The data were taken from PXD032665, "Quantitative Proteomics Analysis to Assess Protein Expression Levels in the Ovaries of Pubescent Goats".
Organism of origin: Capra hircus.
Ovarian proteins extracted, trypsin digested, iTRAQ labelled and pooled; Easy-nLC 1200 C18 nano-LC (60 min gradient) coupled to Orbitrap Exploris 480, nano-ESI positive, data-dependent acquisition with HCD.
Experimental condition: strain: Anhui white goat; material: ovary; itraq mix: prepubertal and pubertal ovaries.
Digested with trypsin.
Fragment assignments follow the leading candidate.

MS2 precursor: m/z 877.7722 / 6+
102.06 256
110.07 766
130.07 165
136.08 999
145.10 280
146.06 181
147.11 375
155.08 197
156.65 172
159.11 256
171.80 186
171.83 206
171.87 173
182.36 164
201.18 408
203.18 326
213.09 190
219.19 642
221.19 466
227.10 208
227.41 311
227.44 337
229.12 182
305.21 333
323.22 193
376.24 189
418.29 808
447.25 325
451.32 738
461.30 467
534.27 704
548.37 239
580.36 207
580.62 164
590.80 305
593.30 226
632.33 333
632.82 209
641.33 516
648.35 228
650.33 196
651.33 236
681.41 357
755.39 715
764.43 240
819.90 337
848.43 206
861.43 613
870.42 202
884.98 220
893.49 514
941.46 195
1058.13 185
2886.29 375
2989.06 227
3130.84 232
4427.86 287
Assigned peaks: y1 at 451.32; y2 at 580.36; y3 at 681.41; y5 at 893.49; y5^2+ at 447.25; y14^3+ at 651.33; b6^2+ at 534.27; b7^2+ at 590.80; b8^2+ at 641.33; b10^2+ at 755.39; b11^2+ at 819.90; b12^2+ at 870.42; b4-17 at 848.43; b8-18^2+ at 632.33; b8-17^2+ at 632.82; b12-18^2+ at 861.43; int(PD) at 213.09; Imm-E at 102.06; Imm-H at 110.07; Imm-Y at 136.08; intact tag at 305.21
First choice: (itraq8)-RPC(cam)FSDLTLDETYVPK(itraq8)PFDGESFTFHADIC(cam)TLPDTEK(itraq8)
Est. probability: 0.90
Also possible: none found
PTMs: an iTRAQ 8-plex tag on the N-terminus, carbamidomethylation on C3, an iTRAQ 8-plex tag on K16, carbamidomethylation on C30 and an iTRAQ 8-plex tag on K37 | Molecular formula: C215[13C]21H358N55[15N]3O73S2 | Theoretical neutral mass: 5260.6141 Da | Precursor neutral mass: 5260.590 Da